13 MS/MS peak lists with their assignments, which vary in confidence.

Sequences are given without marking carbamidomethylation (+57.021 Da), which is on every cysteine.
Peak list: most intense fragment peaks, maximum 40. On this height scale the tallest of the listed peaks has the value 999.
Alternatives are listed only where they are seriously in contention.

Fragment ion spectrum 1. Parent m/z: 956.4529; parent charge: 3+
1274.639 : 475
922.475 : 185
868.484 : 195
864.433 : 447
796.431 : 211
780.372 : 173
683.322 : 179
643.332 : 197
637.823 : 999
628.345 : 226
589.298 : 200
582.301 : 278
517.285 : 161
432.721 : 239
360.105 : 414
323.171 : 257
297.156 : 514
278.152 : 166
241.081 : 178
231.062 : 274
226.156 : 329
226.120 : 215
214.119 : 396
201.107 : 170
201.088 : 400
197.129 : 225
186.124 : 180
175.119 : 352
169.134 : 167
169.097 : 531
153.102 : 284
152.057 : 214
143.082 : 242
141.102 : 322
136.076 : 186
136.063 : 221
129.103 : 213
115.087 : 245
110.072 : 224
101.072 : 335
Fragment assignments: 175.12 [y(1)] | 589.30 [y(9)(2+)] | 1274.64 [y(10)] | 637.82 [y(10)(2+)] | 683.32 [b(7)-98] | 780.37 [b(8)-98] | 297.16 [internal-QPA] | 323.17 [internal-PPQ] | 101.07 [imm(Q)] | 110.07 [imm(H)]
Ranking: {"LPSANMS[Phospho]PPPPQPAQPPQQQQQQHR": "low", "LPS[Phospho]ANMSPPPPQPAQPPQQQQQQHR": "very low"}
Too few site-determining ions to place the modification firmly.

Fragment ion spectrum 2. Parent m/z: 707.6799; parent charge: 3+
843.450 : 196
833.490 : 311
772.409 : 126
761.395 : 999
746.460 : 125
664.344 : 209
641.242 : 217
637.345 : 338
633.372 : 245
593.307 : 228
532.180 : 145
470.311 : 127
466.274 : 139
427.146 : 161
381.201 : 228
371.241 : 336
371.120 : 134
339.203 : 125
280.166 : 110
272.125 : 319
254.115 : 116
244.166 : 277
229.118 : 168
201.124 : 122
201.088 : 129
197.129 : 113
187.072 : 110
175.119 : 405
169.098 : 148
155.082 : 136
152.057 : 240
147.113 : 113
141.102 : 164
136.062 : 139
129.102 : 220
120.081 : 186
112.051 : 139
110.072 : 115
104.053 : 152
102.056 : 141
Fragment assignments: 175.12 [y(1)] | 593.31 [y(5)] | 664.34 [y(6)] | 761.40 [y(7)] | 381.20 [y(7)(2+)] | 201.09 [b(2)] | 272.13 [b(3)] | 254.12 [b(3)-18] | 102.06 [a(1)] | 120.08 [imm(F)]
Ranking: {"EAAIPSS[Phospho]PTVVEVPASSPFR": "low", "EAAIPS[Phospho]SPTVVEVPASSPFR": "very low", "EAAIPSSPT[Phospho]VVEVPASSPFR": "very low"}
Too few site-determining ions to place the modification firmly.

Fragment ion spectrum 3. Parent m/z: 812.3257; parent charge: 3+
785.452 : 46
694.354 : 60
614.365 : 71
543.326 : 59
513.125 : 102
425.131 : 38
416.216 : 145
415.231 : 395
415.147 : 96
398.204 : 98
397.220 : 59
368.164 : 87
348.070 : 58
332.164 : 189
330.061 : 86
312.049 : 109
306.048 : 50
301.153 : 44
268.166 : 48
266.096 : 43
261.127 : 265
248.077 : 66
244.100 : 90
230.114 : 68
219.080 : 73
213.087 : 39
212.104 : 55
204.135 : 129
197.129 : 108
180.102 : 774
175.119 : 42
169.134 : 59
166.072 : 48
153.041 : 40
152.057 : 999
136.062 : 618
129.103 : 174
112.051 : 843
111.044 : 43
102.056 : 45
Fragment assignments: 204.14 [y(2)] | 415.23 [y(4)] | 543.33 [y(5)] | 614.37 [y(6)] | 261.13 [b(2)] | 332.16 [b(3)] | 129.10 [y(1)-18] | 301.15 [y(3)-17] | 397.22 [y(4)-18] | 398.20 [y(4)-17] | 197.13 [b(2)-64] | 268.17 [b(3)-64] | 102.06 [imm(E)]
Ranking: {"LM[Oxidation]AATQEES[Phospho]DEEM[Oxidation]EDAKPNGK": "low", "LM[Oxidation]AAT[Phospho]QEESDEEM[Oxidation]EDAKPNGK": "very low"}
Too few site-determining ions to place the modification firmly.

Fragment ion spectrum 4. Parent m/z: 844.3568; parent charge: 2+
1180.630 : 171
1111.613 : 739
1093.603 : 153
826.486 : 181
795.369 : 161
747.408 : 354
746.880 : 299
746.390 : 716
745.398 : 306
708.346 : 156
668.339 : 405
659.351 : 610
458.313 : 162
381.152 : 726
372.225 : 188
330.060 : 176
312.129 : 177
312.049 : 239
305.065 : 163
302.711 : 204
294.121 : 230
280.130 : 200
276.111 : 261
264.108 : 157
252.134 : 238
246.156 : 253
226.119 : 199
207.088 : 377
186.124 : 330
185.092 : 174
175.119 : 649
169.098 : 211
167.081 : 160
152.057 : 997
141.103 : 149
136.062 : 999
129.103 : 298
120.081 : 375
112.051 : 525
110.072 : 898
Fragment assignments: 175.12 [y(1)] | 246.16 [y(2)] | 458.31 [y(4)] | 312.13 [b(3)] | 826.49 [y(8)-98] | 1111.61 [y(11)-98] | 708.35 [y(13)-98(2+)] | 294.12 [b(3)-18] | 381.15 [b(4)-98] | 795.37 [p-98(2+)] | 110.07 [imm(H)]
Ranking: {"SSHS[Phospho]PSTAS[Phospho]VELVAR": "moderate", "SSHS[Phospho]PST[Phospho]ASVELVAR": "very low", "SSHS[Phospho]PS[Phospho]TASVELVAR": "very low"}
Too few site-determining ions to place the modification firmly.

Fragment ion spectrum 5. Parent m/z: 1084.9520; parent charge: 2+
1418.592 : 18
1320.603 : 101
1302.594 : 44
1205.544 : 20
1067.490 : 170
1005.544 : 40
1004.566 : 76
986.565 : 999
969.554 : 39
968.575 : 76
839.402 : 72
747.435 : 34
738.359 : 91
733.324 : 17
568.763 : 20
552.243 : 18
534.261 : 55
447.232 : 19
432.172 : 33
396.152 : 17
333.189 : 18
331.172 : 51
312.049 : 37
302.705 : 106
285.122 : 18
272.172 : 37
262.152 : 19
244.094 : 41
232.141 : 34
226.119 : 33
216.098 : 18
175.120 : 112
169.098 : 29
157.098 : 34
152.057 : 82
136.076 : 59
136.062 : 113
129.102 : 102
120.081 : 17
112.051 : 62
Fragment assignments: 175.12 [y(1)] | 232.14 [y(2)] | 333.19 [y(3)] | 447.23 [y(4)] | 534.26 [y(5)] | 738.36 [y(7)] | 839.40 [y(8)] | 1067.49 [y(10)] | 1418.59 [y(13)] | 157.10 [b(2)] | 568.76 [y(11)-98(2+)] | 1320.60 [y(13)-98] | 226.12 [b(3)-18] | 733.32 [b(8)-18] | 129.10 [a(2)] | 216.10 [internal-TGG] | 244.09 [internal-GGE] | 120.08 [imm(F)] | 136.08 [imm(Y)]
Ranking: {"GVSTGGEYPSS[Phospho]PMTGFSNTGR": "high"}

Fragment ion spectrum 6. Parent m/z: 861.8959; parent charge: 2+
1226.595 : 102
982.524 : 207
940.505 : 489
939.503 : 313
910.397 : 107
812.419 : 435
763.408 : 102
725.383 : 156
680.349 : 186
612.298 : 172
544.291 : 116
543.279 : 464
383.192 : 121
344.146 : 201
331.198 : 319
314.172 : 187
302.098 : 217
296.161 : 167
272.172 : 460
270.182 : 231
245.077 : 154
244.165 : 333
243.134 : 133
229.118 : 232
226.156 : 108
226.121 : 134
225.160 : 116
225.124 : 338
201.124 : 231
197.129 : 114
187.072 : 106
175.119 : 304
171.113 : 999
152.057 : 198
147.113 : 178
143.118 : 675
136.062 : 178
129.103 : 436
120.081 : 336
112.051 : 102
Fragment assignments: 147.11 [y(1)] | 244.17 [y(2)] | 331.20 [y(3)] | 543.28 [y(5)] | 910.40 [y(8)] | 171.11 [b(2)] | 270.18 [b(3)] | 129.10 [y(1)-18] | 226.16 [y(2)-18] | 314.17 [y(3)-17] | 612.30 [y(6)-98] | 725.38 [y(7)-98] | 812.42 [y(8)-98] | 982.52 [y(10)-98] | 1226.60 [y(12)-98] | 143.12 [a(2)] | 187.07 [internal-EG] | 201.12 [internal-IS] | 229.12 [internal-VE] | 245.08 [internal-ED] | 302.10 [internal-DEG] | 344.15 [internal-VED]
Ranking: {"AVVEDEGISLS[Phospho]PDSPK": "very high"}

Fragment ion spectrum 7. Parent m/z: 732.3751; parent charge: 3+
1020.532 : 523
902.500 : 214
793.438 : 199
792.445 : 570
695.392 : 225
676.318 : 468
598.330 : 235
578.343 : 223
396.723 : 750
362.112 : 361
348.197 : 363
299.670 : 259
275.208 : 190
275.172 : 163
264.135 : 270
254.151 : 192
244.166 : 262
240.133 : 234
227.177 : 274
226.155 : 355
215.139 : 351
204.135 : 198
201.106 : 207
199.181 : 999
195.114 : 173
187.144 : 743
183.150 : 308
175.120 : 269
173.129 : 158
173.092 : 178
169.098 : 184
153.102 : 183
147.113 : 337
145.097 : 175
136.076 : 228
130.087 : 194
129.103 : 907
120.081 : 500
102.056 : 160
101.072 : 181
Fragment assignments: 175.12 [y(1)] | 598.33 [y(6)] | 299.67 [y(6)(2+)] | 695.39 [y(7)] | 348.20 [y(7)(2+)] | 792.45 [y(8)] | 396.72 [y(8)(2+)] | 1020.53 [y(10)] | 120.08 [b(2)-17(2+)] | 676.32 [b(6)-18]
Ranking: {"RVSVAT[Phospho]PPSSIPMPPPPTGAR": "low", "RVS[Phospho]VATPPSSIPMPPPPTGAR": "low"}
Too few site-determining ions to place the modification firmly.

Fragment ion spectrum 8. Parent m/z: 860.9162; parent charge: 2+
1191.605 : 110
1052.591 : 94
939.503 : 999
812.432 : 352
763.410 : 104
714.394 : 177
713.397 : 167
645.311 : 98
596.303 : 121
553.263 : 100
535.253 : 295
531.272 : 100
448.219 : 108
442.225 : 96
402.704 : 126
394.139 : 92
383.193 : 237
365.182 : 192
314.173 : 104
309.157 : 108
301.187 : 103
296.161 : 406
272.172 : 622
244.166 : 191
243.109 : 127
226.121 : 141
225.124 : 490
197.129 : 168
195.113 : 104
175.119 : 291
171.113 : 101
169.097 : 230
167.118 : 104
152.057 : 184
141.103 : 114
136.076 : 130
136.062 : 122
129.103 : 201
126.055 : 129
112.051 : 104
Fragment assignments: 175.12 [y(1)] | 272.17 [y(2)] | 714.39 [y(7)] | 939.50 [y(9)] | 1052.59 [y(10)] | 394.14 [b(3)] | 225.12 [b(2)-98] | 296.16 [b(3)-98] | 383.19 [b(4)-98] | 226.12 [internal-PQ] | 243.11 [internal-QGG]
Ranking: {"[Acetyl]-S[Phospho]LASTSLPQGGQSIPR": "high"}

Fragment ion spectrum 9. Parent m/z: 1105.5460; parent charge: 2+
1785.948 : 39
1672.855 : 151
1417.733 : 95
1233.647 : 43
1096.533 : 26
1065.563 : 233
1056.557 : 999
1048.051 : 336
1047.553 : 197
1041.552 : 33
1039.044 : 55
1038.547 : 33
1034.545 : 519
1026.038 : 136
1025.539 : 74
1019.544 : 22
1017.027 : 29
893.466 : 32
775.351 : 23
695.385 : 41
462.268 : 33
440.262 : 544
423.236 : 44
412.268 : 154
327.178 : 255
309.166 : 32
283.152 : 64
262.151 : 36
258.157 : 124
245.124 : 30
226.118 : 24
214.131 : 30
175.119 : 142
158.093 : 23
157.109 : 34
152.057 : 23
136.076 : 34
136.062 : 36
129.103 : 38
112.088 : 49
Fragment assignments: 175.12 [y(1)] | 262.15 [y(2)] | 462.27 [y(4)] | 893.47 [y(9)] | 1233.65 [y(13)] | 1417.73 [y(15)] | 1672.86 [y(18)] | 1785.95 [y(19)] | 258.16 [b(2)] | 157.11 [y(1)-18] | 158.09 [y(1)-17] | 245.12 [y(2)-17] | 327.18 [b(3)-98] | 440.26 [b(4)-98] | 695.39 [b(7)-98] | 775.35 [b(7)-18] | 1056.56 [p-98(2+)] | 1096.53 [p-18(2+)] | 112.09 [imm(R-17)]
Ranking: {"RTS[Phospho]LPSAPSPTAAGTSSVSLSR": "moderate", "RT[Phospho]SLPSAPSPTAAGTSSVSLSR": "very low"}
Too few site-determining ions to place the modification firmly.

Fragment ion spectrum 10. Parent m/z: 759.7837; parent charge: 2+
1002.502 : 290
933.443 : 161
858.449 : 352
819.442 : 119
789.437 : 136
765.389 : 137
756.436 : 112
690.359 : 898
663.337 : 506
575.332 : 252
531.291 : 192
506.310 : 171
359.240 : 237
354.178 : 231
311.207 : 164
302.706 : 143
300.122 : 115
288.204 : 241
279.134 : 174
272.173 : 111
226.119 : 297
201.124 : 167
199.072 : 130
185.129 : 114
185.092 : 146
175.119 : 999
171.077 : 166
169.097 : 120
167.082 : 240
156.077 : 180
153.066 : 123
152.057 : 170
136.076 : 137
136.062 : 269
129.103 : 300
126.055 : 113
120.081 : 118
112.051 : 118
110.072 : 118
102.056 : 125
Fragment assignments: 175.12 [y(1)] | 288.20 [y(2)] | 359.24 [y(3)] | 506.31 [y(4)] | 575.33 [y(5)-98] | 690.36 [y(6)-98] | 789.44 [y(7)-98] | 199.07 [b(2)-18] | 300.12 [b(3)-98] | 102.06 [a(1)] | 120.08 [imm(F)]
Ranking: {"EST[Phospho]M[Oxidation]SVDS[Phospho]FAIR": "low", "ESTM[Oxidation]S[Phospho]VDS[Phospho]FAIR": "very low", "ES[Phospho]TM[Oxidation]SVDS[Phospho]FAIR": "very low"}
Too few site-determining ions to place the modification firmly.

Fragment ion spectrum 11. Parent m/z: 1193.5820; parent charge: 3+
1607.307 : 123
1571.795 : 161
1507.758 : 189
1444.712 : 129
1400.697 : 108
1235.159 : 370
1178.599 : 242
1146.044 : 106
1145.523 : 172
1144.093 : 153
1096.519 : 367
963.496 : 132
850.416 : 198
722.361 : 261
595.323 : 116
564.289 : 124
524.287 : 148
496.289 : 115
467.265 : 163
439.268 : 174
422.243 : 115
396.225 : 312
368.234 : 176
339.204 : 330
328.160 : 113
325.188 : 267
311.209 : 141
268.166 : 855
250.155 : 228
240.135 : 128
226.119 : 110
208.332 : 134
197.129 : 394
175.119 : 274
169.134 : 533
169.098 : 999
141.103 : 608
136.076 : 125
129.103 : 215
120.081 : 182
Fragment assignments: 175.12 [y(1)] | 564.29 [y(5)] | 722.36 [y(7)] | 850.42 [y(8)] | 963.50 [y(9)] | 1178.60 [y(11)] | 169.10 [b(2)] | 268.17 [b(3)] | 339.20 [b(4)] | 396.23 [b(5)] | 467.27 [b(6)] | 524.29 [b(7)] | 595.32 [b(8)] | 1235.16 [y(25)-98(2+)] | 1507.76 [y(32)-98(2+)] | 1571.80 [y(34)-98(2+)] | 1607.31 [y(35)-98(2+)] | 250.16 [b(3)-18] | 141.10 [a(2)] | 311.21 [a(4)] | 439.27 [a(6)] | 496.29 [a(7)] | 169.13 [internal-PV-28] | 197.13 [internal-PV] | 325.19 [internal-PVAG] | 328.16 [internal-GAAQ] | 120.08 [imm(F)]
Ranking: {"APVAGAGASGASDGTPRLSGGAAQS[Phospho]LLSQLQGTGAFNR": "low", "APVAGAGASGASDGT[Phospho]PRLSGGAAQSLLSQLQGTGAFNR": "very low", "APVAGAGASGASDGTPRLS[Phospho]GGAAQSLLSQLQGTGAFNR": "very low"}
Too few site-determining ions to place the modification firmly.

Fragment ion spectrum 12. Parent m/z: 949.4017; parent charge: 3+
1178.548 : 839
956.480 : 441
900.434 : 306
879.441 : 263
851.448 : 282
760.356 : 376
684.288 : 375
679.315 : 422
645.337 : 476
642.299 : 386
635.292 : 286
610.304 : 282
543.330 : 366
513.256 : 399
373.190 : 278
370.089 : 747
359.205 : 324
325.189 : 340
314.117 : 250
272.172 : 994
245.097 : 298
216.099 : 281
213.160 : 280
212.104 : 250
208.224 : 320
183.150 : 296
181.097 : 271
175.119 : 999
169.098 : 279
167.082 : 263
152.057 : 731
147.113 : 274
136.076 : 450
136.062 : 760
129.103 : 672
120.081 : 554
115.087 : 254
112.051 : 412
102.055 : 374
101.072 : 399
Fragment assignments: 175.12 [y(1)] | 272.17 [y(2)] | 359.21 [y(3)] | 645.34 [y(6)] | 760.36 [y(7)] | 956.48 [y(9)] | 684.29 [y(12)(2+)] | 513.26 [y(10)-98(2+)] | 325.19 [internal-PLN] | 373.19 [internal-PFQ] | 101.07 [imm(Q)] | 120.08 [imm(F)]
Ranking: {"MSPLNTDSSPFQSSPM[Oxidation]S[Phospho]PVDNATSPR": "moderate", "M[Oxidation]SPLNTDSSPFQSSPMS[Phospho]PVDNATSPR": "very low"}
Too few site-determining ions to place the modification firmly.

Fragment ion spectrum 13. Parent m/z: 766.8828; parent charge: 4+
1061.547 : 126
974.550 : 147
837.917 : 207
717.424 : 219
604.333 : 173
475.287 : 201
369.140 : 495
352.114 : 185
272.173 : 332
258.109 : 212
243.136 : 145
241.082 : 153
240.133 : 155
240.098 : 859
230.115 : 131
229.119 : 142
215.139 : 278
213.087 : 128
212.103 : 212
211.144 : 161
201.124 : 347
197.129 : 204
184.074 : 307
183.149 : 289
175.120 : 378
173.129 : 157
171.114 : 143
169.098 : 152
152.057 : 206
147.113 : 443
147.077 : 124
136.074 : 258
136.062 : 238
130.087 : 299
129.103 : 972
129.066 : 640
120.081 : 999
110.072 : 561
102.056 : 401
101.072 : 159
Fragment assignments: 147.11 [y(1)] | 475.29 [y(4)] | 604.33 [y(5)] | 717.42 [y(6)] | 974.55 [y(8)] | 258.11 [b(2)] | 129.10 [y(1)-18] | 130.09 [y(1)-17] | 240.10 [b(2)-18] | 241.08 [b(2)-17] | 369.14 [b(3)-18] | 102.06 [a(1)] | 230.12 [a(2)] | 101.07 [imm(Q)] | 110.07 [imm(H)]
Ranking: {"EQEITSLSHKNSVLES[Phospho]EVEKLETQVK": "very low", "EQEITS[Phospho]LSHKNSVLESEVEKLETQVK": "very low", "EQEITSLSHKNS[Phospho]VLESEVEKLETQVK": "very low", "EQEIT[Phospho]SLSHKNSVLESEVEKLETQVK": "very low"}
Too few site-determining ions to place the modification firmly.

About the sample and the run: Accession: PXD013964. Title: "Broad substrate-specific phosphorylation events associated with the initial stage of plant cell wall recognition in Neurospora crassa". Species: Neurospora crassa. The digesting enzyme was trypsin. For these measurements the instrument was Q Exactive.